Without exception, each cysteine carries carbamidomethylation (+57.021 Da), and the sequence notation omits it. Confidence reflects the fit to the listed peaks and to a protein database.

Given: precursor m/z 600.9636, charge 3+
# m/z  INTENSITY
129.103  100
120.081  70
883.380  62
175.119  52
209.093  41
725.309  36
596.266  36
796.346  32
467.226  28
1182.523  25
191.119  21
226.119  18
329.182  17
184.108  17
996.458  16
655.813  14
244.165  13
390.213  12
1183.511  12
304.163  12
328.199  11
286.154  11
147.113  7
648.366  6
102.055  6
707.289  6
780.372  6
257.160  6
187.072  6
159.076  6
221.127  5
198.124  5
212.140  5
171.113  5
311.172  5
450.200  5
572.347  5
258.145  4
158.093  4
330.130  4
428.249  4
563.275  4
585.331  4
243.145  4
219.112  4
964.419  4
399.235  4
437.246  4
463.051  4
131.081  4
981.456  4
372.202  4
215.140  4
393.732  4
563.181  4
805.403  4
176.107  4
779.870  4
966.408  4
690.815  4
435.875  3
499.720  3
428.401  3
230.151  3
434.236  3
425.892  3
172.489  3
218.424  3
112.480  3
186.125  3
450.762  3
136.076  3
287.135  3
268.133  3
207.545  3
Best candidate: NKFTKGEISAEEYER
Chance of being right: 98%
Elemental formula: C78H121N21O28
Precursor error: -0.0 ppm
Cleavages seen: 12 of 14
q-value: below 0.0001
Protein: 5-methyltetrahydropteroyltriglutamate--homocysteine S-methyltransferase (met-8, Q1K5P6)
Taxon: Neurospora crassa
Measured neutral mass: 1799.869 Da
Annotated peaks:
102.055 → imm. E
120.081 → imm. F
131.081 → int. SA-CO
136.076 → imm. Y
158.093 → y1-NH3
159.076 → int. SA
175.119 → y1
186.125 → int. KG
187.072 → int. GE
212.140 → int. TK-H2O
226.119 → b2-NH3
230.151 → int. TK
243.145 → b2
286.154 → y2-H2O
287.135 → y2-NH3
304.163 → y2
330.130 → int. AEE
372.202 → b3-H2O
390.213 → b3
428.249 → int. KGEI
434.236 → int. FTKG
450.200 → y3-NH3
467.226 → y3
596.266 → y4
655.813 → y11++
725.309 → y5
779.870 → y13++
780.372 → y13++ iso1
796.346 → y6
883.380 → y7
996.458 → y8
1182.523 → y10

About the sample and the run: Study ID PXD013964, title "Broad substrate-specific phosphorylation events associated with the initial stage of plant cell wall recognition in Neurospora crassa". Species sampled: Neurospora crassa. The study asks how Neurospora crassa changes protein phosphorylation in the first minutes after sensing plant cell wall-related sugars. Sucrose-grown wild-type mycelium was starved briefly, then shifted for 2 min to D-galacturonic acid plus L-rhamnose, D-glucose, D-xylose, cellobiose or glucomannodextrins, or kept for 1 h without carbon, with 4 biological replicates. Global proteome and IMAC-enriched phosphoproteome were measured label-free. Sample conditions: strain: FGSC 2489; genotype: wild type; medium: Vogel's salts, pre-grown on 2% sucrose; treatment: D-galacturonic acid + L-rhamnose; dose: 1 mM each; time: 2 minute. Protease used: trypsin. The peptides were measured on Q Exactive.